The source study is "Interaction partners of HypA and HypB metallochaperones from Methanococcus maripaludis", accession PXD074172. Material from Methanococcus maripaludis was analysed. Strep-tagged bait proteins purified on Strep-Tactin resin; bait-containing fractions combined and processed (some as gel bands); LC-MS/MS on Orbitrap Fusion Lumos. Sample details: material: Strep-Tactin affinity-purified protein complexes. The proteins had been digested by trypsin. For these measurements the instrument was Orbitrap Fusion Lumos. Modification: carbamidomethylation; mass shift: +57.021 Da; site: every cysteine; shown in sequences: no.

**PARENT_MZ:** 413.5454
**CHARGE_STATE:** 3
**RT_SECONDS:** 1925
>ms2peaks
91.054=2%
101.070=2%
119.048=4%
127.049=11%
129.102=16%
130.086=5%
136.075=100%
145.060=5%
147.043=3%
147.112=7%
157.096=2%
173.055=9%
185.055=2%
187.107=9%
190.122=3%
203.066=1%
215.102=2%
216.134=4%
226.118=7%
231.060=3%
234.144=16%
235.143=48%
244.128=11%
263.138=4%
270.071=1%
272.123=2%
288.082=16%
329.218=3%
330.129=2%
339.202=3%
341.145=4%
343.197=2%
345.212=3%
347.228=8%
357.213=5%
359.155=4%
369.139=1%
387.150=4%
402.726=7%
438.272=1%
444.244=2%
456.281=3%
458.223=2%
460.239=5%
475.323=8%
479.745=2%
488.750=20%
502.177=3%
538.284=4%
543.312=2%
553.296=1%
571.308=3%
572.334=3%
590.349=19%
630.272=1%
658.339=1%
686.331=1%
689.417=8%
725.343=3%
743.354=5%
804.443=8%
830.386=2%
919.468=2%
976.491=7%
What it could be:
1. YVGDDVDKISK - 99%
PTMs: none; Formula: C54H87N13O20; Calculated monoisotopic mass: 1237.6190 Da; Precursor neutral mass: 1237.614 Da; Residues whose order the peaks leave open: none
Peak labels: 147.112 -> y1 | 234.144 -> y2 | 347.228 -> y3 | 475.323 -> y4 | 590.349 -> y5 | 689.417 -> y6 | 345.212 -> y6 2+ | 804.443 -> y7 | 402.726 -> y7 2+ | 919.468 -> y8 | 460.239 -> y8 2+ | 976.491 -> y9 | 488.750 -> y9 2+ | 538.284 -> y10 2+ | 263.138 -> b2 | 129.102 -> y1-H2O | 130.086 -> y1-NH3 | 216.134 -> y2-H2O | 329.218 -> y3-H2O | 572.334 -> y5-H2O | 479.745 -> y9-H2O 2+ | 235.143 -> a2 | 145.060 -> internal GD-CO | 157.096 -> internal VG | 173.055 -> internal GD | 187.107 -> internal DV-CO | 203.066 -> internal DD-CO | 215.102 -> internal DV | 231.060 -> internal DD | 244.128 -> internal DK | 272.123 -> internal VGD | 288.082 -> internal GDD | 330.129 -> internal DDV | 343.197 -> internal VDK | 357.213 -> internal DKI | 387.150 -> internal VGDD | 444.244 -> internal DKIS | 456.281 -> internal VDKI | 458.223 -> internal DVDK | 136.075 -> imm Y